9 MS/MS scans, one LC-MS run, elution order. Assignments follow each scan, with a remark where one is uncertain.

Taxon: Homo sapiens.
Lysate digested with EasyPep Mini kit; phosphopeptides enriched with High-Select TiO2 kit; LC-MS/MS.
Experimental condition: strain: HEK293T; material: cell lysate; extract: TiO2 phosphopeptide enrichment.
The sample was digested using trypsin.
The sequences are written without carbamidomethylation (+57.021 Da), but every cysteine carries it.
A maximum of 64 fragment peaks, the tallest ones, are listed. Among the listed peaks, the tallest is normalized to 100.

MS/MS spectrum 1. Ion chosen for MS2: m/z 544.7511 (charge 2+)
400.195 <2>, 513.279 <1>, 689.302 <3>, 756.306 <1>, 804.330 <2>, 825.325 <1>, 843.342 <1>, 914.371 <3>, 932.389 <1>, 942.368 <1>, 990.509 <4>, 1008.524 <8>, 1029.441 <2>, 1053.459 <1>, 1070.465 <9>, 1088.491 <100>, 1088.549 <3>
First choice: RQDLY[Phospho]SAR - probable
Backbone bonds with an ion: 7 of 7 | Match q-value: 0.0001 | Precursor neutral mass: 1087.488 Da
Fragment ions:
400.195 <2> <b3>, 513.279 <1> <b4>, 689.302 <3> <y5>, 756.306 <1> <b5>, 804.330 <2> <y6>, 825.325 <1> <b6-18>, 843.342 <1> <b6>, 914.371 <3> <b7>, 932.389 <1> <y7>, 942.368 <1> <n/a>, 990.509 <4> <n/a>, 1008.524 <8> <n/a>, 1029.441 <2> <n/a>, 1053.459 <1> <n/a>, 1070.465 <9> <n/a>, 1088.491 <100> <p>, 1088.549 <3> <n/a>

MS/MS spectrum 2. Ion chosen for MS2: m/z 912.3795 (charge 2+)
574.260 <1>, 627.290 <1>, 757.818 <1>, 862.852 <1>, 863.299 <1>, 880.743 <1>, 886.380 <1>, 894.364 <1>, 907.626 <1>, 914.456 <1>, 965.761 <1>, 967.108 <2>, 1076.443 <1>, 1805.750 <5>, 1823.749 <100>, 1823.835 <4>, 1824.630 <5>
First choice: SPETGTAGGSSTASYS[Phospho]AGR - unlikely / SPETGTAGGSSTAS[Phospho]YSAGR - unlikely / SPETGTAGGSS[Phospho]TASYSAGR - unlikely / S[Phospho]PETGTAGGSSTASYSAGR - unlikely
Positional isomers that this scan does not fully resolve.
Precursor neutral mass: 1822.744 Da
Fragment ions for the leading candidate:
574.260 <1> <n/a>, 627.290 <1> <n/a>, 757.818 <1> <n/a>, 862.852 <1> <n/a>, 863.299 <1> <n/a>, 880.743 <1> <n/a>, 886.380 <1> <n/a>, 894.364 <1> <n/a>, 907.626 <1> <n/a>, 914.456 <1> <n/a>, 965.761 <1> <n/a>, 967.108 <2> <n/a>, 1076.443 <1> <n/a>, 1805.750 <5> <n/a>, 1823.749 <100> <p>, 1823.835 <4> <n/a>, 1824.630 <5> <n/a>

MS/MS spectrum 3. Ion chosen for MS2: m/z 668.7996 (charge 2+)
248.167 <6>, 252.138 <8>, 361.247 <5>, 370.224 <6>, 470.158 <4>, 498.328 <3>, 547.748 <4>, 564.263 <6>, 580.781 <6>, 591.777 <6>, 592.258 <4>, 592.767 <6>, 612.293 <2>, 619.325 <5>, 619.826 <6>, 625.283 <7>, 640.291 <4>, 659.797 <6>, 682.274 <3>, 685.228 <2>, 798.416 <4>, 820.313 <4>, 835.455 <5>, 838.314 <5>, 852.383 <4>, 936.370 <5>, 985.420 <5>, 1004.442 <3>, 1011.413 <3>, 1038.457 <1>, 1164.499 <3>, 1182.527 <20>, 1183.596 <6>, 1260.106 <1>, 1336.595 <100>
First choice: GPPTY[Phospho]NEHITK - probable
Backbone bonds with an ion: 4 of 10 | Precursor neutral mass: 1335.585 Da
Fragment ions:
248.167 <6> <n/a>, 252.138 <8> <b3>, 361.247 <5> <y3>, 370.224 <6> <n/a>, 470.158 <4> <n/a>, 498.328 <3> <n/a>, 547.748 <4> <n/a>, 564.263 <6> <n/a>, 580.781 <6> <n/a>, 591.777 <6> <n/a>, 592.258 <4> <n/a>, 592.767 <6> <n/a>, 612.293 <2> <n/a>, 619.325 <5> <n/a>, 619.826 <6> <n/a>, 625.283 <7> <n/a>, 640.291 <4> <y10(2+)>, 659.797 <6> <p-18(2+)>, 682.274 <3> <n/a>, 685.228 <2> <n/a>, 798.416 <4> <n/a>, 820.313 <4> <n/a>, 835.455 <5> <n/a>, 838.314 <5> <n/a>, 852.383 <4> <n/a>, 936.370 <5> <n/a>, 985.420 <5> <n/a>, 1004.442 <3> <n/a>, 1011.413 <3> <n/a>, 1038.457 <1> <n/a>, 1164.499 <3> <y9-18>, 1182.527 <20> <y9>, 1183.596 <6> <n/a>, 1260.106 <1> <n/a>, 1336.595 <100> <p>

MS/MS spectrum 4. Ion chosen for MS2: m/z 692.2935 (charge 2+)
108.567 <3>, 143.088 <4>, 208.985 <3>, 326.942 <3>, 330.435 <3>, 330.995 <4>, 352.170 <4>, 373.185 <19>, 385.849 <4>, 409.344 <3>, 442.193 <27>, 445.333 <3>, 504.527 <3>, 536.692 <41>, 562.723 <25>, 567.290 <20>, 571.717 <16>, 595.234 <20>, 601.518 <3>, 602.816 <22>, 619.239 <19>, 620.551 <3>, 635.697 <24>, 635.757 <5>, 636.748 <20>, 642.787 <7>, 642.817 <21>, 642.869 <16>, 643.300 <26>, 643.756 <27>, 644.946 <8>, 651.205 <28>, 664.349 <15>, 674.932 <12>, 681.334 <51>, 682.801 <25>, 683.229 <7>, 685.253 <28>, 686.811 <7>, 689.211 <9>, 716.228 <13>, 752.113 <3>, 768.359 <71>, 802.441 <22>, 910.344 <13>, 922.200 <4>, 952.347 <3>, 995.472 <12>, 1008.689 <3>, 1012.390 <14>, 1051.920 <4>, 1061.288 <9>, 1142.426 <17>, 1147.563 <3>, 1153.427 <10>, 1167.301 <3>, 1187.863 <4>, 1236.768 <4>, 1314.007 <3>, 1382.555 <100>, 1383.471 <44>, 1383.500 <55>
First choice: LQMY[Phospho]SGGTQYR - confident
Backbone bonds with an ion: 6 of 10 | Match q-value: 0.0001 | Precursor neutral mass: 1382.572 Da
Fragment ions:
108.567 <3> <n/a>, 143.088 <4> <n/a>, 208.985 <3> <n/a>, 326.942 <3> <n/a>, 330.435 <3> <n/a>, 330.995 <4> <n/a>, 352.170 <4> <n/a>, 373.185 <19> <b3>, 385.849 <4> <n/a>, 409.344 <3> <n/a>, 442.193 <27> <n/a>, 445.333 <3> <n/a>, 504.527 <3> <n/a>, 536.692 <41> <n/a>, 562.723 <25> <y9-18(2+)>, 567.290 <20> <y4>, 571.717 <16> <y9(2+)>, 595.234 <20> <n/a>, 601.518 <3> <n/a>, 602.816 <22> <n/a>, 619.239 <19> <n/a>, 620.551 <3> <n/a>, 635.697 <24> <n/a>, 635.757 <5> <y10(2+)>, 636.748 <20> <n/a>, 642.787 <7> <n/a>, 642.817 <21> <n/a>, 642.869 <16> <n/a>, 643.300 <26> <p-98(2+)>, 643.756 <27> <n/a>, 644.946 <8> <n/a>, 651.205 <28> <n/a>, 664.349 <15> <n/a>, 674.932 <12> <n/a>, 681.334 <51> <y6>, 682.801 <25> <n/a>, 683.229 <7> <n/a>, 685.253 <28> <b5-18>, 686.811 <7> <n/a>, 689.211 <9> <n/a>, 716.228 <13> <n/a>, 752.113 <3> <n/a>, 768.359 <71> <y7>, 802.441 <22> <n/a>, 910.344 <13> <n/a>, 922.200 <4> <n/a>, 952.347 <3> <n/a>, 995.472 <12> <n/a>, 1008.689 <3> <n/a>, 1012.390 <14> <n/a>, 1051.920 <4> <n/a>, 1061.288 <9> <n/a>, 1142.426 <17> <y9>, 1147.563 <3> <n/a>, 1153.427 <10> <n/a>, 1167.301 <3> <n/a>, 1187.863 <4> <n/a>, 1236.768 <4> <n/a>, 1314.007 <3> <n/a>, 1382.555 <100> <n/a>, 1383.471 <44> <n/a>, 1383.500 <55> <n/a>

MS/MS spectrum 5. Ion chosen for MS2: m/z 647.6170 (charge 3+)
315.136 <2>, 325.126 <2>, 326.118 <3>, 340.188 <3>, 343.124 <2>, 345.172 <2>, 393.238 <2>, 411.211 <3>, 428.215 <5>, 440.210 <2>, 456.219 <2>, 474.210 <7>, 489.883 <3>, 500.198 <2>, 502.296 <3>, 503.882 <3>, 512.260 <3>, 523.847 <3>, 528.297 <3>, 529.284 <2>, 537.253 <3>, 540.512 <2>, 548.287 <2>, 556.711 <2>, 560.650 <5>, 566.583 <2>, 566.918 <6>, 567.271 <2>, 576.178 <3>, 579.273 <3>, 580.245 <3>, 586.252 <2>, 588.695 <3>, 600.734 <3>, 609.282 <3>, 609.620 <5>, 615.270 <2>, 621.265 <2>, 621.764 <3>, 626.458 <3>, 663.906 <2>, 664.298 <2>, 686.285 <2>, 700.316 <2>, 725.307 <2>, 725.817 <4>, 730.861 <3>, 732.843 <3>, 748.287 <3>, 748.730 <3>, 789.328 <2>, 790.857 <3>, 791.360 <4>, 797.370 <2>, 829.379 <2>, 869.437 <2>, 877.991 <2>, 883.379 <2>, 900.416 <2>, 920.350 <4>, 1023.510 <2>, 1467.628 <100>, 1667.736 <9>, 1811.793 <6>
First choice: EGSSIPELAHSDAY[Phospho]QTR - probable
Backbone bonds with an ion: 6 of 16 | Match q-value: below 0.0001 | Precursor neutral mass: 1939.829 Da
Fragment ions:
315.136 <2> <n/a>, 325.126 <2> <n/a>, 326.118 <3> <n/a>, 340.188 <3> <IPE internal>, 343.124 <2> <b4-18>, 345.172 <2> <n/a>, 393.238 <2> <n/a>, 411.211 <3> <n/a>, 428.215 <5> <n/a>, 440.210 <2> <n/a>, 456.219 <2> <n/a>, 474.210 <7> <n/a>, 489.883 <3> <n/a>, 500.198 <2> <n/a>, 502.296 <3> <n/a>, 503.882 <3> <n/a>, 512.260 <3> <n/a>, 523.847 <3> <n/a>, 528.297 <3> <n/a>, 529.284 <2> <n/a>, 537.253 <3> <n/a>, 540.512 <2> <n/a>, 548.287 <2> <n/a>, 556.711 <2> <n/a>, 560.650 <5> <n/a>, 566.583 <2> <n/a>, 566.918 <6> <n/a>, 567.271 <2> <n/a>, 576.178 <3> <n/a>, 579.273 <3> <n/a>, 580.245 <3> <n/a>, 586.252 <2> <n/a>, 588.695 <3> <n/a>, 600.734 <3> <n/a>, 609.282 <3> <n/a>, 609.620 <5> <n/a>, 615.270 <2> <n/a>, 621.265 <2> <y10(2+)>, 621.764 <3> <y10(2+) isotope>, 626.458 <3> <n/a>, 663.906 <2> <n/a>, 664.298 <2> <n/a>, 686.285 <2> <n/a>, 700.316 <2> <b7>, 725.307 <2> <y12-18(2+)>, 725.817 <4> <n/a>, 730.861 <3> <n/a>, 732.843 <3> <n/a>, 748.287 <3> <n/a>, 748.730 <3> <n/a>, 789.328 <2> <n/a>, 790.857 <3> <y13(2+)>, 791.360 <4> <y13(2+) isotope>, 797.370 <2> <n/a>, 829.379 <2> <n/a>, 869.437 <2> <n/a>, 877.991 <2> <n/a>, 883.379 <2> <n/a>, 900.416 <2> <n/a>, 920.350 <4> <y7>, 1023.510 <2> <n/a>, 1467.628 <100> <y12>, 1667.736 <9> <y14>, 1811.793 <6> <y16>

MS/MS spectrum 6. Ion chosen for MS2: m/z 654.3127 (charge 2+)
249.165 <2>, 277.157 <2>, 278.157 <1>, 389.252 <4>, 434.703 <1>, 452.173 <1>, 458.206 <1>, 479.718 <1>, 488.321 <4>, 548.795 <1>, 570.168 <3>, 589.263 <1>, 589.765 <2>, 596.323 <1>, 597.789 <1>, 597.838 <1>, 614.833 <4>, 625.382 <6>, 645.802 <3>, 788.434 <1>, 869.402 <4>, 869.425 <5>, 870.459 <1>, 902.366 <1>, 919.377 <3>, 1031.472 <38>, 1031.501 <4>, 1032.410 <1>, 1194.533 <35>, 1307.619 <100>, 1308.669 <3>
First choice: IYY[Phospho]YHVITR - possible / IYYY[Phospho]HVITR - possible
Positional isomers that this scan does not fully resolve.
Precursor neutral mass: 1306.611 Da
Fragment ions for the leading candidate:
249.165 <2> <a2>, 277.157 <2> <b2>, 278.157 <1> <n/a>, 389.252 <4> <y3>, 434.703 <1> <n/a>, 452.173 <1> <n/a>, 458.206 <1> <n/a>, 479.718 <1> <n/a>, 488.321 <4> <y4>, 548.795 <1> <n/a>, 570.168 <3> <YY[Phospho]Y internal>, 589.263 <1> <y8-17(2+)>, 589.765 <2> <n/a>, 596.323 <1> <n/a>, 597.789 <1> <n/a>, 597.838 <1> <n/a>, 614.833 <4> <n/a>, 625.382 <6> <y5>, 645.802 <3> <p-17(2+)>, 788.434 <1> <y6>, 869.402 <4> <n/a>, 869.425 <5> <n/a>, 870.459 <1> <n/a>, 902.366 <1> <n/a>, 919.377 <3> <b6>, 1031.472 <38> <y7>, 1031.501 <4> <n/a>, 1032.410 <1> <n/a>, 1194.533 <35> <y8>, 1307.619 <100> <p>, 1308.669 <3> <n/a>

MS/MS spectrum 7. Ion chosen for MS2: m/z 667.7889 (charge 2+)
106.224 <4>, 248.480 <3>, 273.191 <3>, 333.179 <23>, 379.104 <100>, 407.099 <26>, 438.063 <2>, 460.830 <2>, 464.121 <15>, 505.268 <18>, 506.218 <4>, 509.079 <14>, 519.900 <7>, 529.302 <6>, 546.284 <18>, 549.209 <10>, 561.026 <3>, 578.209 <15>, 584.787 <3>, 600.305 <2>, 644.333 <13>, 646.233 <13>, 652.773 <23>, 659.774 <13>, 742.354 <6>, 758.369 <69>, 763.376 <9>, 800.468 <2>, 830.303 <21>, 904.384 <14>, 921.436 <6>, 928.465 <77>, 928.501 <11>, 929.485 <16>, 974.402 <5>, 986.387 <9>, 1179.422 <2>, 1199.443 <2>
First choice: Y[Phospho]YGINDPVADK - likely / YY[Phospho]GINDPVADK - unlikely
Positional isomers that this scan does not fully resolve.
Precursor neutral mass: 1333.563 Da
Fragment ions for the leading candidate:
106.224 <4> <n/a>, 248.480 <3> <n/a>, 273.191 <3> <n/a>, 333.179 <23> <y3>, 379.104 <100> <a2>, 407.099 <26> <b2>, 438.063 <2> <n/a>, 460.830 <2> <n/a>, 464.121 <15> <b3>, 505.268 <18> <n/a>, 506.218 <4> <n/a>, 509.079 <14> <n/a>, 519.900 <7> <n/a>, 529.302 <6> <y5>, 546.284 <18> <n/a>, 549.209 <10> <n/a>, 561.026 <3> <n/a>, 578.209 <15> <n/a>, 584.787 <3> <n/a>, 600.305 <2> <n/a>, 644.333 <13> <y6>, 646.233 <13> <n/a>, 652.773 <23> <n/a>, 659.774 <13> <n/a>, 742.354 <6> <n/a>, 758.369 <69> <y7>, 763.376 <9> <n/a>, 800.468 <2> <n/a>, 830.303 <21> <n/a>, 904.384 <14> <n/a>, 921.436 <6> <n/a>, 928.465 <77> <y9>, 928.501 <11> <n/a>, 929.485 <16> <n/a>, 974.402 <5> <n/a>, 986.387 <9> <n/a>, 1179.422 <2> <n/a>, 1199.443 <2> <n/a>

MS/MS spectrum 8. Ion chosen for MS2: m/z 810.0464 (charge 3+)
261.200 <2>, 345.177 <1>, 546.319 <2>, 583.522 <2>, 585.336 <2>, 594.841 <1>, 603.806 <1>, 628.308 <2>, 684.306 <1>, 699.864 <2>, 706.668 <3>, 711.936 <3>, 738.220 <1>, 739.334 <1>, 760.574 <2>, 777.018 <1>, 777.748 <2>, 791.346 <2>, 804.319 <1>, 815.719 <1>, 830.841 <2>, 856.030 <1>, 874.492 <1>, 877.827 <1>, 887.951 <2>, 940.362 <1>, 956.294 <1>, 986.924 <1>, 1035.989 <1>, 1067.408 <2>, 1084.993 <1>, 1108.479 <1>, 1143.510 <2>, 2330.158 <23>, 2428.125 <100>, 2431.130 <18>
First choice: VIKDEALSDGDDLRDFPS[Phospho]DLK - possible / VIKDEALS[Phospho]DGDDLRDFPSDLK - unlikely
Positional isomers that this scan does not fully resolve.
Precursor neutral mass: 2427.117 Da
Fragment ions for the leading candidate:
261.200 <2> <n/a>, 345.177 <1> <n/a>, 546.319 <2> <n/a>, 583.522 <2> <n/a>, 585.336 <2> <n/a>, 594.841 <1> <n/a>, 603.806 <1> <n/a>, 628.308 <2> <n/a>, 684.306 <1> <n/a>, 699.864 <2> <n/a>, 706.668 <3> <n/a>, 711.936 <3> <n/a>, 738.220 <1> <n/a>, 739.334 <1> <y19(3+)>, 760.574 <2> <n/a>, 777.018 <1> <n/a>, 777.748 <2> <n/a>, 791.346 <2> <n/a>, 804.319 <1> <n/a>, 815.719 <1> <n/a>, 830.841 <2> <n/a>, 856.030 <1> <n/a>, 874.492 <1> <n/a>, 877.827 <1> <n/a>, 887.951 <2> <n/a>, 940.362 <1> <n/a>, 956.294 <1> <n/a>, 986.924 <1> <y17(2+)>, 1035.989 <1> <b19-98(2+)>, 1067.408 <2> <n/a>, 1084.993 <1> <b19(2+)>, 1108.479 <1> <y19(2+)>, 1143.510 <2> <n/a>, 2330.158 <23> <n/a>, 2428.125 <100> <p>, 2431.130 <18> <n/a>

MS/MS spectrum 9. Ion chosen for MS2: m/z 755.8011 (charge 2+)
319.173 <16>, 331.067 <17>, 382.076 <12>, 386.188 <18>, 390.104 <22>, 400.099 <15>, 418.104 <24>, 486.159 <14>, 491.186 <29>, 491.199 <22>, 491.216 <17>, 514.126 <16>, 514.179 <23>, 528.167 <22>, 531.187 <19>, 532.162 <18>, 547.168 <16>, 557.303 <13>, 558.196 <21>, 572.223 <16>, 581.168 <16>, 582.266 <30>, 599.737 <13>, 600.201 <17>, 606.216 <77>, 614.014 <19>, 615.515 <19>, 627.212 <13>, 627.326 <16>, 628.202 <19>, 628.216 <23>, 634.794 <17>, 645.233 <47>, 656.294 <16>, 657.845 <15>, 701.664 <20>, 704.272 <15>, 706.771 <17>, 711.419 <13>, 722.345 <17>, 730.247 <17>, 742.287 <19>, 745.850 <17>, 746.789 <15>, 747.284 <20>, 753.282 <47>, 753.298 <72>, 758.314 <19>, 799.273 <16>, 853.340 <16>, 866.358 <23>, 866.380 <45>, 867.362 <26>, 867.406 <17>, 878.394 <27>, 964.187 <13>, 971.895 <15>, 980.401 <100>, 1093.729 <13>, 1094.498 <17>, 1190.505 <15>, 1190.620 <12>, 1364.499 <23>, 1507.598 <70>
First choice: Y[Phospho]SSLNLFDTY[Phospho]K - confident
Backbone bonds with an ion: 8 of 10 | Precursor neutral mass: 1509.588 Da
Fragment ions:
319.173 <16> <n/a>, 331.067 <17> <b2>, 382.076 <12> <n/a>, 386.188 <18> <n/a>, 390.104 <22> <a3>, 400.099 <15> <n/a>, 418.104 <24> <b3>, 486.159 <14> <n/a>, 491.186 <29> <y3>, 491.199 <22> <n/a>, 491.216 <17> <n/a>, 514.126 <16> <n/a>, 514.179 <23> <n/a>, 528.167 <22> <n/a>, 531.187 <19> <b4>, 532.162 <18> <n/a>, 547.168 <16> <n/a>, 557.303 <13> <n/a>, 558.196 <21> <n/a>, 572.223 <16> <n/a>, 581.168 <16> <n/a>, 582.266 <30> <y9-17(2+)>, 599.737 <13> <n/a>, 600.201 <17> <n/a>, 606.216 <77> <y4>, 614.014 <19> <n/a>, 615.515 <19> <n/a>, 627.212 <13> <b5-18>, 627.326 <16> <n/a>, 628.202 <19> <b5-17>, 628.216 <23> <n/a>, 634.794 <17> <n/a>, 645.233 <47> <b5>, 656.294 <16> <n/a>, 657.845 <15> <n/a>, 701.664 <20> <n/a>, 704.272 <15> <n/a>, 706.771 <17> <n/a>, 711.419 <13> <n/a>, 722.345 <17> <n/a>, 730.247 <17> <n/a>, 742.287 <19> <n/a>, 745.850 <17> <n/a>, 746.789 <15> <p-18(2+)>, 747.284 <20> <p-17(2+)>, 753.282 <47> <y5>, 753.298 <72> <n/a>, 758.314 <19> <b6>, 799.273 <16> <n/a>, 853.340 <16> <n/a>, 866.358 <23> <n/a>, 866.380 <45> <y6>, 867.362 <26> <n/a>, 867.406 <17> <n/a>, 878.394 <27> <n/a>, 964.187 <13> <n/a>, 971.895 <15> <n/a>, 980.401 <100> <y7>, 1093.729 <13> <n/a>, 1094.498 <17> <n/a>, 1190.505 <15> <n/a>, 1190.620 <12> <n/a>, 1364.499 <23> <b10>, 1507.598 <70> <n/a>